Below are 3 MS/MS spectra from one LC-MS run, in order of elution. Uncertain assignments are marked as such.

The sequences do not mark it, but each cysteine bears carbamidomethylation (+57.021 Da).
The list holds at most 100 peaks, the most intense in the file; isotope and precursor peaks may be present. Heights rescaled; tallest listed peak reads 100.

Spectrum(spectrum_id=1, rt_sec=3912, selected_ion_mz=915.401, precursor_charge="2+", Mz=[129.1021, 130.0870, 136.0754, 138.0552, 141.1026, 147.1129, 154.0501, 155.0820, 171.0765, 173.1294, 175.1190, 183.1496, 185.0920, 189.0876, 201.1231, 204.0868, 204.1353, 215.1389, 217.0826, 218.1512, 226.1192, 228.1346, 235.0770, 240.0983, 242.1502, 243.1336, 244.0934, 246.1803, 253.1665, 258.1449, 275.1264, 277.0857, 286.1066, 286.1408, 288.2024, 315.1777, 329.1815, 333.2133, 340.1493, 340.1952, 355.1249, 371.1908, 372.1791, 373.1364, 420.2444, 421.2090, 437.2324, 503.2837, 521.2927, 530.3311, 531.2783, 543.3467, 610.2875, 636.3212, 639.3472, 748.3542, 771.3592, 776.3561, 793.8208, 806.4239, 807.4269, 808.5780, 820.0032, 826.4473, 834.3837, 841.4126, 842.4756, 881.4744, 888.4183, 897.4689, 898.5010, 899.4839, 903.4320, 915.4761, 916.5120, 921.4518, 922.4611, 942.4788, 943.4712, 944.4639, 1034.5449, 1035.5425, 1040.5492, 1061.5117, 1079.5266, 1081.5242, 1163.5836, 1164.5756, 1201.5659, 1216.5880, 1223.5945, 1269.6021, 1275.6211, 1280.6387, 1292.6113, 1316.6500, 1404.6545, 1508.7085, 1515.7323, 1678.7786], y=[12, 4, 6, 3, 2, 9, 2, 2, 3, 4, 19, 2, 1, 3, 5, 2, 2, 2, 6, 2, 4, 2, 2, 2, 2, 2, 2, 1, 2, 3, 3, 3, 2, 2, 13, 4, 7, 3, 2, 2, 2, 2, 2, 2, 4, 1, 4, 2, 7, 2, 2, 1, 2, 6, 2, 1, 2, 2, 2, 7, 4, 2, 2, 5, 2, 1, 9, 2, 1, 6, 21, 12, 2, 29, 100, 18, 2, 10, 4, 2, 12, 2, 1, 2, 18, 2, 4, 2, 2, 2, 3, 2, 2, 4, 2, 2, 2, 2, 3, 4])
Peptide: SESSM(ox)EELN(deam)GIDTSSVK (prob. 0.99)
Modifications: oxidation on M5 and deamidation on N9
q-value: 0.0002
Organism: Schistosoma mansoni
Peak assignments: [(147.1129, "y1"), (246.1803, "y2"), (333.2133, "y3"), (420.2444, "y4"), (521.2927, "y5"), (636.3212, "y6"), (806.4239, "y8"), (921.4518, "y9"), (1034.5449, "y10"), (1163.5836, "y11"), (1292.6113, "y12"), (217.0826, "b2"), (129.1021, "y1-18"), (130.0870, "y1-17"), (503.2837, "y5-18"), (903.4320, "y9-18"), (286.1066, "b3-18"), (373.1364, "b4-18"), (189.0876, "a2"), (286.1408, "internal-LN(deam)G"), (372.1791, "internal-EEL"), (807.4269, "y8 13C"), (922.4611, "y9 13C"), (1035.5425, "y10 13C")]

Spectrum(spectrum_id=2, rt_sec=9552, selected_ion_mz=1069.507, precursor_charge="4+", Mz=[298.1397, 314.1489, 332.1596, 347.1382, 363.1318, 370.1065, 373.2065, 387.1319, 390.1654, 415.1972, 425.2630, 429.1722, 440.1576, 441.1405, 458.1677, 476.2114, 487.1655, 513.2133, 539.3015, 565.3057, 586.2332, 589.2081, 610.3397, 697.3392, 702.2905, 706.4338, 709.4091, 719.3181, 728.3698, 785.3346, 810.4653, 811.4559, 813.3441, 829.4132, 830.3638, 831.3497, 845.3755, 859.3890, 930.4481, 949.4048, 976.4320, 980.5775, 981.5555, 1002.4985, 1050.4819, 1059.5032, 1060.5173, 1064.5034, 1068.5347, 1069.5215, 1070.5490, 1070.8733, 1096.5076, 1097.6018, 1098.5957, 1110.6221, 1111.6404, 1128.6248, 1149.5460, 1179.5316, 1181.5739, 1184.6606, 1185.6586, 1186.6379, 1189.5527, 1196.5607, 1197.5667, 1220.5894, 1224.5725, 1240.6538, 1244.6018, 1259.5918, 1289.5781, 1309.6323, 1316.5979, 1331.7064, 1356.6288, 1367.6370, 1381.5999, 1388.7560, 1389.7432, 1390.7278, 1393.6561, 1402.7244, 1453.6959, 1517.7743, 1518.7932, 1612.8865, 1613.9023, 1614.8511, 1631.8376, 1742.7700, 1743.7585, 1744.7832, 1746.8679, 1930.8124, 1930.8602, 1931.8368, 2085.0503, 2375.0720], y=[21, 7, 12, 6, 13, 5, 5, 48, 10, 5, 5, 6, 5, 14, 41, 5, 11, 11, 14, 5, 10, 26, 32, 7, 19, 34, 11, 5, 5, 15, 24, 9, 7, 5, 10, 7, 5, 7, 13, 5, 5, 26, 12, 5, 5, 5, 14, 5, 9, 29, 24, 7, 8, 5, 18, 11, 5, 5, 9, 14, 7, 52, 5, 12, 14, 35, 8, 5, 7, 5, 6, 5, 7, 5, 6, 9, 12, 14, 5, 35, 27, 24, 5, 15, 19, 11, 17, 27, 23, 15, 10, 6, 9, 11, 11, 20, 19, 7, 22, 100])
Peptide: SM(ox)QLGKPYETNSAVTAMSNQENEDLEGFGFGLTVANHIR selected as M+3 (prob. 0.45); SM(ox)QLGKPYETNSAVTAMSN(deam)QENEDLEGFGFGLTVANHIR selected as M+2 (prob. 0.20); SM(ox)QLGKPYETN(deam)SAVTAMSNQENEDLEGFGFGLTVANHIR selected as M+2 (prob. 0.05); SM(ox)QLGKPYETNSAVTAMSNQEN(deam)EDLEGFGFGLTVANHIR selected as M+2 (prob. 0.05)
Peak assignments (first sequence): [(425.2630, "y3"), (539.3015, "y4"), (610.3397, "y5"), (709.4091, "y6"), (810.4653, "y7"), (980.5775, "y9"), (1184.6606, "y11"), (1331.7064, "y12"), (1388.7560, "y13"), (1517.7743, "y14"), (1059.5032, "y19^2+"), (1289.5781, "y23^2+"), (363.1318, "b3"), (476.2114, "b4"), (1050.4819, "b9"), (1110.6221, "y10-17"), (1612.8865, "y15-18"), (1316.5979, "y24-17^2+"), (1064.5034, "precursor-17^4+"), (390.1654, "internal-PYE"), (1185.6586, "y11 13C"), (1613.9023, "y15-18 13C")]

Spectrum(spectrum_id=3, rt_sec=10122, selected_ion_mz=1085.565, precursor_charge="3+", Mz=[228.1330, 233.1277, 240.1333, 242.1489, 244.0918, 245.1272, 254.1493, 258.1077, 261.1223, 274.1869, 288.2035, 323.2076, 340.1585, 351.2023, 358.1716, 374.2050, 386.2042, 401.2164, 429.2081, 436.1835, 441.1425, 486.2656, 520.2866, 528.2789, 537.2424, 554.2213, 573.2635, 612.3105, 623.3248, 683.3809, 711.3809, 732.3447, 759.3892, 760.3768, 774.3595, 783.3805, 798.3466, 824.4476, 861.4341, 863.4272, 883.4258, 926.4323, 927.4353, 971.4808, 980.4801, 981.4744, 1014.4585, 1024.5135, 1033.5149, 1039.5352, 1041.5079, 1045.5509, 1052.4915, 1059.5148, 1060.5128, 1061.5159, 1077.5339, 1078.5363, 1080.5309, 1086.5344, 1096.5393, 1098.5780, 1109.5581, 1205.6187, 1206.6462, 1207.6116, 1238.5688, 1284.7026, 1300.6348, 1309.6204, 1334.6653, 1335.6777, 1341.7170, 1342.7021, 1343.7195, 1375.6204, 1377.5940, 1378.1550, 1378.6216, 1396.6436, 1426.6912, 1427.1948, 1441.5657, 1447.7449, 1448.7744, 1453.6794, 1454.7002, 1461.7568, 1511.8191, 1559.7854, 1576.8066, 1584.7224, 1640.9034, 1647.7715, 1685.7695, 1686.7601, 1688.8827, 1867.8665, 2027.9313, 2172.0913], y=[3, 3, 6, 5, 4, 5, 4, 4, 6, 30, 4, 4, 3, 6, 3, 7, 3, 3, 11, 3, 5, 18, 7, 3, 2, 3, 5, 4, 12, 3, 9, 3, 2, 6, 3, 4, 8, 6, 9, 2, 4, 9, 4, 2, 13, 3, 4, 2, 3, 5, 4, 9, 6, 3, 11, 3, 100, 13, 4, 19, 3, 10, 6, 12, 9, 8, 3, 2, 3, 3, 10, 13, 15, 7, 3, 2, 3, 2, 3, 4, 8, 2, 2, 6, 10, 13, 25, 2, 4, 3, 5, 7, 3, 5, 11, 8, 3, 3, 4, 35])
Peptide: AASQAVKPFFYQDILQLEKPPYAETPFR (prob. 0.90)
Modifications: none
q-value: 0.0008
Organism: Schistosoma mansoni
Cleavage: one end was not made by the enzyme
Peak assignments: [(520.2866, "y4"), (883.4258, "y7"), (980.4801, "y8"), (1077.5339, "y9"), (1205.6187, "y10"), (1334.6653, "y11"), (1447.7449, "y12"), (1688.8827, "y14"), (358.1716, "b4"), (429.2081, "b5"), (528.2789, "b6"), (1059.5148, "y9-18"), (1060.5128, "y9-17"), (340.1585, "b4-18"), (323.2076, "internal-KPP"), (386.2042, "internal-SQAV"), (486.2656, "internal-KPPY"), (554.2213, "internal-FYQD"), (798.3466, "internal-PFFYQD"), (1061.5159, "y9-17 13C"), (1078.5363, "y9 13C"), (1335.6777, "y11 13C")]

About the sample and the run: This one is from Schistosoma mansoni. Sample conditions: material: male posterior third (back end); time: adult, 45 days after mouse infection; sex: male. Digestion of the proteins employed trypsin.